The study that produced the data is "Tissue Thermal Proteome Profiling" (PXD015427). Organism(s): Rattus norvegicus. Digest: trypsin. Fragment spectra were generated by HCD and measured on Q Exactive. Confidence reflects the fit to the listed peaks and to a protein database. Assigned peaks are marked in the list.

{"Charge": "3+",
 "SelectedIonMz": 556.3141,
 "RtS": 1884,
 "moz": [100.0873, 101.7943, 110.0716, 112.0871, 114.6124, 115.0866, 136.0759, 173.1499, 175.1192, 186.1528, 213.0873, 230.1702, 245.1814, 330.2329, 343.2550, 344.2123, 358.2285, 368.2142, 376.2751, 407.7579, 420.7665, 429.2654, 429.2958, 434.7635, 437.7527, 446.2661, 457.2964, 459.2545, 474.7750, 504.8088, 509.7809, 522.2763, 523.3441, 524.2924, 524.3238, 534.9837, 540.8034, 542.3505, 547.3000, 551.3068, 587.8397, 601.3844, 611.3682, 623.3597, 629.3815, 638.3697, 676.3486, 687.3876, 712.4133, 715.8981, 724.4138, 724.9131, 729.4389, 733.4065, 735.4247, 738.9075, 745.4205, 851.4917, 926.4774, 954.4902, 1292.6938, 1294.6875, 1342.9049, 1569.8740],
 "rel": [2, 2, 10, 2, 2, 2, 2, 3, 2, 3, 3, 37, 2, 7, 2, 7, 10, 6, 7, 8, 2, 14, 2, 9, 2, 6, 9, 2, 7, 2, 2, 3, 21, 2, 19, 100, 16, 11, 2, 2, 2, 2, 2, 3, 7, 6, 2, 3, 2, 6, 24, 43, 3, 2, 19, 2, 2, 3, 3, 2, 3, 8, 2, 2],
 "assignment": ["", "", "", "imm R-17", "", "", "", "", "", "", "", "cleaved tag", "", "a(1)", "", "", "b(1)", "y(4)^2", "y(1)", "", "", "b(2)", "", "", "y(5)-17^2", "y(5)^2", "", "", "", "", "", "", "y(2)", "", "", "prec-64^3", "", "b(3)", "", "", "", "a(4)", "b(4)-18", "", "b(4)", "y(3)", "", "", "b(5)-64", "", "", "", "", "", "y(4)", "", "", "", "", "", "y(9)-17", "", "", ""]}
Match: (tmt)-QAISM(ox)RPDFK(tmt) - very likely, 90%
Molecular formula: C68[13C]8H125N17[15N]2O20S | Error: -4.4 ppm | Matched intensity: 53% | Cleavages seen: 9 of 9 | Taxon: Rattus norvegicus | Order not shown by the fragments: none